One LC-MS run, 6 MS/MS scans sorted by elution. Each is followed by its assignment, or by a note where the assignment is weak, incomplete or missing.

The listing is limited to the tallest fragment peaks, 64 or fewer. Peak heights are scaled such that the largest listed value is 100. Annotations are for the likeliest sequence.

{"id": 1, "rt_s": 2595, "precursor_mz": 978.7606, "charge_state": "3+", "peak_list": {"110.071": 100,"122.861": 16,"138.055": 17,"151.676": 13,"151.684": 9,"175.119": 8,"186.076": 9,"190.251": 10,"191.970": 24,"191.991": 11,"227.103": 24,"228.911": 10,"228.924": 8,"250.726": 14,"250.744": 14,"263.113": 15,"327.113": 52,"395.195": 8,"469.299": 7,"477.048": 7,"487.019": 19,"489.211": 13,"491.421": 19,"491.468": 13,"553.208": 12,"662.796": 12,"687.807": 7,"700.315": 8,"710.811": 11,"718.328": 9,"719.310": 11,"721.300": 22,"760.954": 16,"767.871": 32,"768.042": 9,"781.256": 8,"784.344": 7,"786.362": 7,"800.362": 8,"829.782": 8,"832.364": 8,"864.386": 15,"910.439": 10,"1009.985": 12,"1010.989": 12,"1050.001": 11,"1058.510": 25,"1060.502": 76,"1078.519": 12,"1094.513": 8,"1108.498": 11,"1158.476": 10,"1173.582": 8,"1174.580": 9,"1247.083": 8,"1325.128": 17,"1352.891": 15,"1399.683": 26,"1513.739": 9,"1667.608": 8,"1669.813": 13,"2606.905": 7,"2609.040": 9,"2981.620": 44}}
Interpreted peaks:
175.119  y1 +R
1158.476  y12
327.113  b2 +[Acetyl]-M[Oxidation]H
553.208  b4 +PE
721.300  b6 +PA
719.310  b13²⁺
832.364  b15²⁺ +PE
864.386  y10-H3PO4
1060.502  y12-H3PO4
1173.582  y13-H3PO4
1399.683  y15-H3PO4
1513.739  y16-H3PO4
1009.985  y21-H3PO4²⁺
1058.510  y22-H3PO4²⁺
263.113  b2-CH4SO
489.211  b4-CH4SO
710.811  b13-NH3²⁺
1050.001  b20-H3PO4²⁺
227.103  internal-PE
395.195  internal-PEPA
110.071  imm(H)
1174.580  y13-H3PO4 iso1
Likeliest peptide: [Acetyl]-M[Oxidation]HPEPAPPPSHSNPELPVS[Phospho]GGSSTSGSR, probability 0.20; else [Acetyl]-M[Oxidation]HPEPAPPPSHSNPELPVSGGSSTS[Phospho]GSR, probability 0.15; else [Acetyl]-M[Oxidation]HPEPAPPPSHSNPELPVSGGSS[Phospho]TSGSR, probability 0.15; else [Acetyl]-M[Oxidation]HPEPAPPPSHSNPELPVSGGSSTSGS[Phospho]R, probability 0.15; else something else, probability 0.35
The doubt is over which residue is modified.

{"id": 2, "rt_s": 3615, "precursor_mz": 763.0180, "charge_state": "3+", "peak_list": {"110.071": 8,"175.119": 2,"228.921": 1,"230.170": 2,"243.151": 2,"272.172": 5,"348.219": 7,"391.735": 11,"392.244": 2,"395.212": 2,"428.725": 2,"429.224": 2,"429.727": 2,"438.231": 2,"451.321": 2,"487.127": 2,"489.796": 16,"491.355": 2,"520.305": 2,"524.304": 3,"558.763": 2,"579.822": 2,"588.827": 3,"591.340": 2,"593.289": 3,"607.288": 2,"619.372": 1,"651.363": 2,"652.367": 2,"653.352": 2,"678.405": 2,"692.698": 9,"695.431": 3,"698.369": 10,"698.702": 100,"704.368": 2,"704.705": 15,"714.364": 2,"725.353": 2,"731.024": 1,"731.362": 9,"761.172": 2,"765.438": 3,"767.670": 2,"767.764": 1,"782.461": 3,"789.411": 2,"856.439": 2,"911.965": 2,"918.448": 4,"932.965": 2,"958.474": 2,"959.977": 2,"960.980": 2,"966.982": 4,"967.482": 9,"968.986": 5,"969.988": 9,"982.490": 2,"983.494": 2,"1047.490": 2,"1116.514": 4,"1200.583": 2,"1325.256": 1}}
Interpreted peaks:
175.119  y1 +R
856.439  y7
428.725  y7²⁺
619.372  b3 +[TMTpro]-NSI
967.482  y8-NH3
110.071  imm(H)
Likeliest peptide: [TMTpro]-NSITS[Phospho]ATDEQPHIGNYR, probability 0.45; else [TMTpro]-NSITSAT[Phospho]DEQPHIGNYR, probability 0.25; else [TMTpro]-NSIT[Phospho]SATDEQPHIGNYR, probability 0.20
The doubt is over which residue is modified.
Protein match: Serine/threonine-protein kinase MARK1 (Mark1, Q8VHJ5)

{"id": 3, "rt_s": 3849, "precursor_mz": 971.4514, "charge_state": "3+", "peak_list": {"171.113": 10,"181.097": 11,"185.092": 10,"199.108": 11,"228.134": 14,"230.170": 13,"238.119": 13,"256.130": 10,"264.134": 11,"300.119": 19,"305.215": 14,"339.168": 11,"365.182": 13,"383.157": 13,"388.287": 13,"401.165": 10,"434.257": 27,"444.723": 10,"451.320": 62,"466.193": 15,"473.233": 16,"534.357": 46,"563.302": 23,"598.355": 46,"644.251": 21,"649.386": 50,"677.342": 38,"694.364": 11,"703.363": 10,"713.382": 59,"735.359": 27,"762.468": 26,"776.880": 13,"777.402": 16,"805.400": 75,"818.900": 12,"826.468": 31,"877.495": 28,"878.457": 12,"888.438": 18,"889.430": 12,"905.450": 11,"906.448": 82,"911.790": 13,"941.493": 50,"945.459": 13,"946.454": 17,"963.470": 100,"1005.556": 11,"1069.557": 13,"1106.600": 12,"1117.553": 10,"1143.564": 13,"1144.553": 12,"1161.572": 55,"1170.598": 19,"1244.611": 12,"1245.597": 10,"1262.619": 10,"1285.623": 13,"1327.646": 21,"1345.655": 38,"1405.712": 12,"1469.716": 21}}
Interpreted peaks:
451.320  y1 +K[TMTpro]
598.355  y2 +M[Oxidation]
713.382  y3 +D
826.468  y4 +L
941.493  y5 +D
1069.557  y6 +Q
1170.598  y7 +T
1285.623  y8 +D
1469.716  y10 +PS
735.359  y10²⁺
434.257  b1 +[TMTpro]-E
563.302  b2 +E
677.342  b3 +N
805.400  b4 +Q
906.448  b5 +T
963.470  b6 +G
1161.572  b8 +PT
1262.619  b9 +T
534.357  y2-CH4SO
649.386  y3-CH4SO
762.468  y4-CH4SO
877.495  y5-CH4SO
1005.556  y6-CH4SO
1106.600  y7-CH4SO
1405.712  y10-CH4SO
703.363  y10-CH4SO²⁺
776.880  y11-H3PO4²⁺
888.438  b5-H2O
889.430  b5-NH3
945.459  b6-H2O
1143.564  b8-H2O
1144.553  b8-NH3
1244.611  b9-H2O
1245.597  b9-NH3
1345.655  b10-H3PO4
777.402  a4
878.457  a5
171.113  internal-PT-CO
181.097  internal-PT-H2O
185.092  internal-PS
199.108  internal-PT
238.119  internal-TGP-H2O
256.130  internal-TGP
300.119  internal-PSD
401.165  internal-PSDT
644.251  internal-PSDTQD
305.215  whole tag
Likeliest peptide: [TMTpro]-EENQTGPTTT[Phospho]PSDTQDLDM[Oxidation]K[TMTpro], probability 0.98
Calculated mass: 2911.3291 Da
Error: +1.1 ppm
Backbone bonds with an ion: 17 of 19
Protein match: Paralemmin-1 (Palm, Q9Z0P4)

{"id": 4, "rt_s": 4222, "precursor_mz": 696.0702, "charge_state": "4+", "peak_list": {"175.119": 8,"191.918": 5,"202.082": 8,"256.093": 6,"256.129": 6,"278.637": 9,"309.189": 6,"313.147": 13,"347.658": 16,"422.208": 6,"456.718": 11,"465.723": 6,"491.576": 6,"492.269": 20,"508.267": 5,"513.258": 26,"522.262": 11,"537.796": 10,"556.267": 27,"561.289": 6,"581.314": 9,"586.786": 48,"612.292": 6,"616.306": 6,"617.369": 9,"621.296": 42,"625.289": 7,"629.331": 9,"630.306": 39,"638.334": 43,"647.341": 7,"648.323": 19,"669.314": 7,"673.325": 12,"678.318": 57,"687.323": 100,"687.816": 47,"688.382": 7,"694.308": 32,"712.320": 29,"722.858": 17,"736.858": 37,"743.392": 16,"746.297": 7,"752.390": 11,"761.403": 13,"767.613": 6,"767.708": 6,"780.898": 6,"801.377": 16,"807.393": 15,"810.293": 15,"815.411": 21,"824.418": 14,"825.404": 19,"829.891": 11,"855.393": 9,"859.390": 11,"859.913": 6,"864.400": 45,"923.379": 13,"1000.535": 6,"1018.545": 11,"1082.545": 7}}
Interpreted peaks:
175.119  y1 +R
556.267  y4 +PHM[Oxidation]
278.637  y4²⁺
810.293  y6 +SS[Phospho]
923.379  y7 +I
422.208  b5²⁺
465.723  b6²⁺ +S
522.262  b7²⁺ +L
586.786  b8²⁺ +E
630.306  b9²⁺ +S
687.323  b10²⁺ +N
736.858  b11²⁺ +V
801.377  b12²⁺ +E
829.891  b13²⁺ +G
492.269  y4-CH4SO
625.289  y5-H3PO4
313.147  y5-H3PO4²⁺
712.320  y6-H3PO4
746.297  y6-CH4SO
1082.545  y10-H3PO4
617.369  b3-H3PO4
309.189  b3-H3PO4²⁺
456.718  b6-H2O²⁺
513.258  b7-H2O²⁺
537.796  b8-H3PO4²⁺
581.314  b9-H3PO4²⁺
621.296  b9-H2O²⁺
638.334  b10-H3PO4²⁺
678.318  b10-H2O²⁺
752.390  b12-H3PO4²⁺
780.898  b13-H3PO4²⁺
824.418  b14-H3PO4²⁺
864.400  b14-H2O²⁺
202.082  internal-SN
Likeliest peptide: [TMTpro]-RSS[Phospho]AGSLESNVEGSIISS[Phospho]PHM[Oxidation]R, probability 0.55; else [TMTpro]-RS[Phospho]SAGSLESNVEGSIISS[Phospho]PHM[Oxidation]R, probability 0.45
The doubt is over which residue is modified.
Protein match: IQ motif and Sec7 domain 1 (Iqsec1, E9PUA3)

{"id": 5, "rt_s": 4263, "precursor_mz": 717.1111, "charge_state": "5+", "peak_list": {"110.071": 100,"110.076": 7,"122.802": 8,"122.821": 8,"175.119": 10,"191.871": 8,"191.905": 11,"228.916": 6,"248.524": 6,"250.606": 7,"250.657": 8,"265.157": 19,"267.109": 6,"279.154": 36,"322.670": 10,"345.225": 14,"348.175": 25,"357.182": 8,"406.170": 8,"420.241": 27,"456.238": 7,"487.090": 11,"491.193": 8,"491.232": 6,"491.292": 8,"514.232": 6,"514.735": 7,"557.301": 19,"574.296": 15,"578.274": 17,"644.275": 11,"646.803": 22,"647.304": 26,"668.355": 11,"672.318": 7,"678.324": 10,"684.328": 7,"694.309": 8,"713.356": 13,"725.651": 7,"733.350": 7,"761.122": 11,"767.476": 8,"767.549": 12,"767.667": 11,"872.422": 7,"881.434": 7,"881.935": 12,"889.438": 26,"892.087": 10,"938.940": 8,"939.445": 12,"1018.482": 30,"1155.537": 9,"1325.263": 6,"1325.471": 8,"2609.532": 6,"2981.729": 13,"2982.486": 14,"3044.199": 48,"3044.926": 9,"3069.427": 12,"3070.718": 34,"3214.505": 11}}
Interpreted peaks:
175.119  y1 +R
345.225  y3 +VA
574.296  y5 +ND
889.438  y8 +SLD
1018.482  y9 +E
1155.537  y10 +H
578.274  y10²⁺
646.803  y11²⁺ +H
881.434  y16²⁺
420.241  b1 +[TMTpro]-D
557.301  b2 +H
279.154  b2²⁺
322.670  b3²⁺ +S
406.170  b4²⁺ +S[Phospho]
725.651  b16³⁺
713.356  b4-H3PO4
357.182  b4-H3PO4²⁺
644.275  b8-H3PO4²⁺
267.109  internal-HE
110.071  imm(H)
647.304  y11²⁺ iso1
881.935  y16²⁺ iso1
Likeliest peptide: [TMTpro]-DHSS[Phospho]PFYS[Phospho]PSHNGLLADHHESLDNDVAR, probability 0.80; else [TMTpro]-DHSS[Phospho]PFY[Phospho]SPSHNGLLADHHESLDNDVAR, probability 0.10
The doubt is over which residue is modified.
Protein match: PALM2-AKAP2 fusion protein (Pakap, O54931)

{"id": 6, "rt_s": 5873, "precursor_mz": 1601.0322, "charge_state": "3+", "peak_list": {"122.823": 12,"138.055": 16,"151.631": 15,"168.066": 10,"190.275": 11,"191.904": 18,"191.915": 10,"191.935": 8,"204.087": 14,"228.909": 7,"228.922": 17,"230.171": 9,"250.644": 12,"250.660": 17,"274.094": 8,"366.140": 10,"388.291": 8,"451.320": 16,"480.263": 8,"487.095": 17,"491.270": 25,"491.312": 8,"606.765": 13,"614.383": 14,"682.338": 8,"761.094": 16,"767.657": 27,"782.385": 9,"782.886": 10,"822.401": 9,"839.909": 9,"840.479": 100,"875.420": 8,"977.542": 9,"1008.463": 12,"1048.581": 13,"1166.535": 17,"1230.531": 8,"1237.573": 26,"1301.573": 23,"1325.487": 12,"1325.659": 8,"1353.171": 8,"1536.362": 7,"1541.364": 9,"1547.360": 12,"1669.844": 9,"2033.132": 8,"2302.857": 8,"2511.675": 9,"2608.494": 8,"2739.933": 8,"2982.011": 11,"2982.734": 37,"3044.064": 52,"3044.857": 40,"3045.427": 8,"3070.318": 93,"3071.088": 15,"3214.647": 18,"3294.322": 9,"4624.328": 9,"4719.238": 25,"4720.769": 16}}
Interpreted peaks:
451.320  y1 +K[TMTpro]
614.383  y2 +Y
840.479  y4 +PE
977.542  y5 +H
1048.581  y6 +A
782.385  y10²⁺
839.909  y11²⁺ +D
875.420  y12²⁺ +A
1230.531  b9
1301.573  b10 +A
480.263  y5-H2O²⁺
822.401  b5-CH4SO
1008.463  b7-CH4SO
1166.535  b9-CH4SO
1237.573  b10-CH4SO
782.886  y10²⁺ iso1
Likeliest peptide: [TMTpro]-SM[Oxidation]M[Oxidation]EAGESAAPAS[Phospho]ILEDDNEEEIESADQEEEAHPEYK[TMTpro], probability 0.50; else [TMTpro]-SM[Oxidation]M[Oxidation]EAGESAAPASILEDDNEEEIES[Phospho]ADQEEEAHPEYK[TMTpro], probability 0.40
The doubt is over which residue is modified.
Protein match: 1-phosphatidylinositol 4,5-bisphosphate phosphodiesterase (Plcb4, Q91UZ1)

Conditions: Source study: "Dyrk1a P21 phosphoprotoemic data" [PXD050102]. Sampled organism(s): Mus musculus. The study characterises knock-in mice carrying a human autism-linked Dyrk1a frameshift mutation (I48K) and tests whether early chronic lithium treatment rescues their phenotypes. Whole-brain phospho-proteomes were compared between wild-type and mutant mice, vehicle- or lithium-treated, at postnatal day 21. Only two fraction runs are deposited, so each run likely holds several conditions. Enzyme: trypsin. MS2 spectra: HCD, acquired on Orbitrap Fusion.